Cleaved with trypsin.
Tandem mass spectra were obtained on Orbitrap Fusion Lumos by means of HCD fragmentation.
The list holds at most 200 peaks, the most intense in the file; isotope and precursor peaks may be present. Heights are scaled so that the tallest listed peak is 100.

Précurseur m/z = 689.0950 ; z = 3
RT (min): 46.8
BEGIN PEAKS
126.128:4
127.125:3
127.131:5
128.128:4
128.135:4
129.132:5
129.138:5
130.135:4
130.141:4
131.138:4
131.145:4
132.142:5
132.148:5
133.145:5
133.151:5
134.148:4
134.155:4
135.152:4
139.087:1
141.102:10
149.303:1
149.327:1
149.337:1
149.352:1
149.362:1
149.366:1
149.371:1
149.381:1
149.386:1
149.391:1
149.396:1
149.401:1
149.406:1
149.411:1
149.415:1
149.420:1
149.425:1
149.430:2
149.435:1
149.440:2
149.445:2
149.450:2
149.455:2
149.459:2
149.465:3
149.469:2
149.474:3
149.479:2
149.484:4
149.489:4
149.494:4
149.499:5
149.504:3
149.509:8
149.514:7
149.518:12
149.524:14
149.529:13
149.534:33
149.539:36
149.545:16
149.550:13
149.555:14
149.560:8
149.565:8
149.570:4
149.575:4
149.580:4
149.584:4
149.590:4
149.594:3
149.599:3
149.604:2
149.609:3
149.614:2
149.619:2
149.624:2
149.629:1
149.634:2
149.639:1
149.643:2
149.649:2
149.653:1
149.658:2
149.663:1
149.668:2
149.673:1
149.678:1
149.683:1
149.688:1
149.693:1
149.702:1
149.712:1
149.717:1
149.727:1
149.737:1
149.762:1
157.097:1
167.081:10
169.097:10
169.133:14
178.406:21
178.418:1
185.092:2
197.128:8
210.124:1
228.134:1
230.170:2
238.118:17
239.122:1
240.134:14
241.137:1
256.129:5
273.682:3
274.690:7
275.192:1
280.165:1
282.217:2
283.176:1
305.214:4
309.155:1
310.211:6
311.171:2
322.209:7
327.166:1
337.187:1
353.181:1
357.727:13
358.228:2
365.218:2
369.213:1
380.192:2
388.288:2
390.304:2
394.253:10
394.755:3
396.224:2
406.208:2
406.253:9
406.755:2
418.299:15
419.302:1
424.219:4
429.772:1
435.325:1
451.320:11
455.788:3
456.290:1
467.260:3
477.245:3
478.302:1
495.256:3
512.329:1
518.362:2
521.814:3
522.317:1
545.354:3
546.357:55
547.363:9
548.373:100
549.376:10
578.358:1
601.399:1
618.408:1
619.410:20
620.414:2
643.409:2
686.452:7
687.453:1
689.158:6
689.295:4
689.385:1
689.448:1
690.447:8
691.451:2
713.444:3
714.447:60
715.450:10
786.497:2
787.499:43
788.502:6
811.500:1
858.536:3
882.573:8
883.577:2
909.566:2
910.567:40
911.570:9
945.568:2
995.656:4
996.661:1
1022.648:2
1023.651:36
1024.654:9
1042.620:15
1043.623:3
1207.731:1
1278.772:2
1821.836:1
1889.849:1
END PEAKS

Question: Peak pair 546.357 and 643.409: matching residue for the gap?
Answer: The interval measures 97.052 and matches proline (P), residue mass 97.053.

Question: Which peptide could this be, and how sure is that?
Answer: [+304.2071]-LQPAPVIPSAPAAPK[+304.2071]
Estimated confidence: 0.99

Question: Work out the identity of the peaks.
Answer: y2 (548.373), b4 (714.447), b2 (546.357), y5 (787.499), b6 (910.567), b7 (1023.651), y3 (619.410), int. PSA-H2O (238.118), b1 (418.299), y8 (1042.620), int. PV-CO (169.133), int. APA (240.134), y1 (451.320), y2 isotope (549.376), b4 isotope (715.450), int. PA (169.097), int. PA-CO (141.102), y5++ (394.253), int. PS-H2O (167.081), b7 isotope (1024.654), b2 isotope (547.363), b6 isotope (911.570), int. PV (197.128), a6 (882.573), y2++ (274.690), a4 (686.452), y3++ (310.211), y5 isotope (788.502), tag reporter (133.151), tag reporter (132.148), int. PSA (256.129), tag reporter (129.138), tag reporter (132.142), tag reporter (129.132), tag reporter (127.131), tag reporter (133.145), tag reporter (135.152), tag reporter (131.138), tag reporter (134.155), tag reporter (128.135), int. PSAPA (424.219), tag reporter (134.148), tag reporter (128.128), tag reporter (130.141), tag reporter (126.128), a7 (995.656), tag ion (305.214), tag reporter (131.145), tag reporter (130.135), y8++ (521.814), y8 isotope (1043.623), tag reporter (127.125), y6 (858.536), int. PSAPAA (495.256), y5++ isotope (394.755), y7 (945.568), int. PAPV (365.218), int. PS (185.092), int. APAA (311.171), y3 isotope (620.414), b10 (1278.772), b3 (643.409), a6 isotope (883.577), a1 (390.304), a2 (518.362), b5 (811.500), int. PS-CO (157.097), int. PSAP (353.181), y3-H2O (601.399), int. PAPVI (478.302), a4 isotope (687.453), int. PAAP (337.187), y2++ isotope (275.192), y9++ (578.358), b9 (1207.731), b1 isotope (419.302), int. SAPA (327.166), y6++ (429.772), y8++ isotope (522.317), int. IPSA (369.213), a7 isotope (996.661), int. APA isotope (241.137), int. PSA-H2O isotope (239.122)

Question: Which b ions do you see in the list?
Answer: b1, b2, b3, b4, b5, b6, b7, b9 and b10.